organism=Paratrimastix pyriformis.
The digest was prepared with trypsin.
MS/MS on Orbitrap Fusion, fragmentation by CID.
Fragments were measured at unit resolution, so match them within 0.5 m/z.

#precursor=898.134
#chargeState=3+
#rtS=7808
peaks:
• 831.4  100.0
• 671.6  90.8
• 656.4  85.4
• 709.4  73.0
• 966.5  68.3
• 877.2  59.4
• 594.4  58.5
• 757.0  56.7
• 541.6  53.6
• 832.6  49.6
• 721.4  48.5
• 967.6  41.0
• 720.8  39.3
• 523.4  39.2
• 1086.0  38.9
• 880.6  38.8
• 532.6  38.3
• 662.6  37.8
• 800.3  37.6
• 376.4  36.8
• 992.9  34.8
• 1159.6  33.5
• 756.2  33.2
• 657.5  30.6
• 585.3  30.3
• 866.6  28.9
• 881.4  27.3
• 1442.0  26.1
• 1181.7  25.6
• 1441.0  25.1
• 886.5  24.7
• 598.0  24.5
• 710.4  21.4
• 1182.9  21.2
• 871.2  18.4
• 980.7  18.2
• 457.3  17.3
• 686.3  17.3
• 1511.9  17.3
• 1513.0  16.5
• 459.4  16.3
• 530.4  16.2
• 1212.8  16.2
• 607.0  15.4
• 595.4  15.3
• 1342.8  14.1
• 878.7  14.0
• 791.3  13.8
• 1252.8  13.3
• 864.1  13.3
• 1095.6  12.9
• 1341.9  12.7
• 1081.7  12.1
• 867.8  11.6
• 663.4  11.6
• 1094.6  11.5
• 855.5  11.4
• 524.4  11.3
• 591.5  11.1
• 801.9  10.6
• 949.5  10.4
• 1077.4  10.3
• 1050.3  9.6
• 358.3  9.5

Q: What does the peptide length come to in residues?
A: 21 amino acid residues.

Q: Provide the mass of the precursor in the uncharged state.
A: Neutral mass = 3 × (m/z − 1.00728) = 2691.380 Da.

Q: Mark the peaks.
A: 376.4 = y1 +K[+229.1629], 523.4 = y2 +M[+15.9949], 594.4 = y3 +A, 709.4 = y4 +D, 966.5 = y6 +AW, 1094.6 = y7 +Q, 1181.7 = y8 +S, 591.5 = y8^2, 1252.8 = y9 +A, 457.3 = b3 +[+229.1629]-GAV, 585.3 = b4 +Q, 656.4 = b5 +A, 866.6 = b7 +PL, 980.7 = b8 +N, 1081.7 = b9 +T, 607.0 = b10^2 +M, 671.6 = b11^2 +E, 720.8 = b12^2 +V, 1511.9 = b13 +A, 756.2 = b13^2, 800.3 = b14^2 +S, 864.1 = b15^2 +Q, 992.9 = b17^2 +AW, 1050.3 = b18^2 +D, 1086.0 = b19^2 +A, 949.5 = y6-17, 598.0 = b10-18^2, 662.6 = b11-18^2, 358.3 = b2 or y1-18, 524.4 = y2 M+1, 595.4 = y3 M+1, 657.5 = b5 M+1, 710.4 = y4 M+1, 867.8 = b7 M+1, 967.6 = y6 M+1, 1513.0 = b13 M+1

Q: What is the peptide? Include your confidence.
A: [+229.1629]-GAVQAPLNTMEVASQAWDAM[+15.9949]K[+229.1629]
Probability correct: 99%

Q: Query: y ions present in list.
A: y1, y2, y3, y4, y6, y7, y8 and y9.

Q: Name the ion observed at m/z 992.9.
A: m/z 992.9: b17^2, the first 17 residues (GAVQAPLNTMEVASQAW), charge 2+.